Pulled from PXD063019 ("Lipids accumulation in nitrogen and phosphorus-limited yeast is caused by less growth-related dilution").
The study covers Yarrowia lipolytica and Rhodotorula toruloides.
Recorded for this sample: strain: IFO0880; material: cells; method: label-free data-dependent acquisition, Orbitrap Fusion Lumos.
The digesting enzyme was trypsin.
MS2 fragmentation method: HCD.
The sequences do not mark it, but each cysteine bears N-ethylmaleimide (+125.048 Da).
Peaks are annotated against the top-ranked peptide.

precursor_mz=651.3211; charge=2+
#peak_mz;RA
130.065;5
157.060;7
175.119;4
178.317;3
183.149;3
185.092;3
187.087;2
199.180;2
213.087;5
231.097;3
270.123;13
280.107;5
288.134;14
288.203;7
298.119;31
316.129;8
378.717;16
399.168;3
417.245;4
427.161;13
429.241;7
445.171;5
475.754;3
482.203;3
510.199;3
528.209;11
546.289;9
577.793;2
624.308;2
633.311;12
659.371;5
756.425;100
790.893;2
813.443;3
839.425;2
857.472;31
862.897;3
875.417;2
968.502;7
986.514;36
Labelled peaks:
y1: 175.119
internal ET-H2O: 213.087
internal ET: 231.097
a2: 288.134
y2: 288.203
b2-H2O: 298.119
b2: 316.129
y6++: 378.717
y3: 417.245
b3-H2O: 427.161
y7++: 429.241
b3: 445.171
b4-H2O: 528.209
y4: 546.289
y9-H2O++: 577.793
y5: 659.371
y6: 756.425
y7: 857.472
y8-H2O: 968.502
y8: 986.514
Possible sequences: {"EWETPIEELR": 0.99}
Chemical formula: C58H88N14O20
Monoisotopic mass: 1300.6299 Da
Intensity explained: 80%
Cleavages seen: 8 of 9
Neutral mass: 1300.628 Da
Stretches of unproven order: E1-W2